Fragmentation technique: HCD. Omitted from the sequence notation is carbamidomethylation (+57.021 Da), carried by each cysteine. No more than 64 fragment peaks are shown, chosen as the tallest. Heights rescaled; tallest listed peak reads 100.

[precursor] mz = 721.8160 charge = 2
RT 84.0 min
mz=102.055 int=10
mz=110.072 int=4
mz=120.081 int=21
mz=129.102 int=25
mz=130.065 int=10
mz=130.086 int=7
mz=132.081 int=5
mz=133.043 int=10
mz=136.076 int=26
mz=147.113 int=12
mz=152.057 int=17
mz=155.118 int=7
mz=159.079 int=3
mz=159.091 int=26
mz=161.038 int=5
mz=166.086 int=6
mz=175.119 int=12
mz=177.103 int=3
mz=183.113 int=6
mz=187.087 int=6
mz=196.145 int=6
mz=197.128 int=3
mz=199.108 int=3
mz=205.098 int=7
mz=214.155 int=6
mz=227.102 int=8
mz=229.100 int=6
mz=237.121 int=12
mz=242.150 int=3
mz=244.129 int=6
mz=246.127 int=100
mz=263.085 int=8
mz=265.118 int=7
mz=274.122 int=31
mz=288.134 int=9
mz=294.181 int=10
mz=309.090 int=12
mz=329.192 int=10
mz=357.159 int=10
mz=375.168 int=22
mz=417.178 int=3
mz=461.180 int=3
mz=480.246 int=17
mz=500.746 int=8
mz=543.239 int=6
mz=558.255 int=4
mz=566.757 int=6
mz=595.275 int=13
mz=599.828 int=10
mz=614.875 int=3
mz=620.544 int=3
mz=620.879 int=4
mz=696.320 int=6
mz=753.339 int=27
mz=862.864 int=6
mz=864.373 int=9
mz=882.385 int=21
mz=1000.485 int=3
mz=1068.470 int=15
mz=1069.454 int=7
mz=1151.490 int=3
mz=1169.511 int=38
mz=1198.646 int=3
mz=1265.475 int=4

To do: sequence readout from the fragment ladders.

With a charge of 2+, the precursor at m/z 721.8160 amounts to 1441.617 Da as a neutral molecule.

y ions, from the C-terminus, starting at water plus a proton (19.018):
y1 147.113: +128.095 = K
y2 294.181: +147.068 = F
y 480.246: +186.065 = possibly W, or A + D, or E + G
y 595.275: +115.029 = maybe D
y 696.320: +101.045 = T
y 753.339: +57.019 = G
y 882.385: +129.046 = E
y 1068.470: +186.085 = W
y 1169.511: +101.041 = T
From the final y ion to the whole peptide (MH+): 273.11 = possibly C(+57.02) + L/I, or S + W

We read the b series from the N-terminus, starting from a proton (1.007):
b2 274.122: +273.115 = possibly C(+57.02) + L/I, or S + W
b3 375.168: +101.046 = T

Together the steps give {273.115}TWEGT{115.029}{186.065}FK, with each open stretch written as its mass.

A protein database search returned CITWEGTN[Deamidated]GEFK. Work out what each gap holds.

Gap 273.115 -> C[Carbamidomethyl]I (273.115)
Gap 115.029 -> N[Deamidated] (115.027)
Gap 186.065 -> GE (186.064)
The peptide's calculated mass is 1441.618 Da.

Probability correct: 99%
Assignments: 147.113 -> y(1) | 294.181 -> y(2) | 480.246 -> y(4) | 595.275 -> y(5) | 696.320 -> y(6) | 753.339 -> y(7) | 882.385 -> y(8) | 1068.470 -> y(9) | 1169.511 -> y(10) | 274.122 -> b(2) | 375.168 -> b(3) | 129.102 -> y(1)-18 | 130.086 -> y(1)-17 | 864.373 -> y(8)-18 | 1151.490 -> y(10)-18 | 357.159 -> b(3)-18 | 543.239 -> b(4)-18 | 133.043 -> a(1) | 246.127 -> a(2) | 288.134 -> internal-TW | 417.178 -> internal-TWE | 102.055 -> E immonium | 120.081 -> F immonium | 159.091 -> W immonium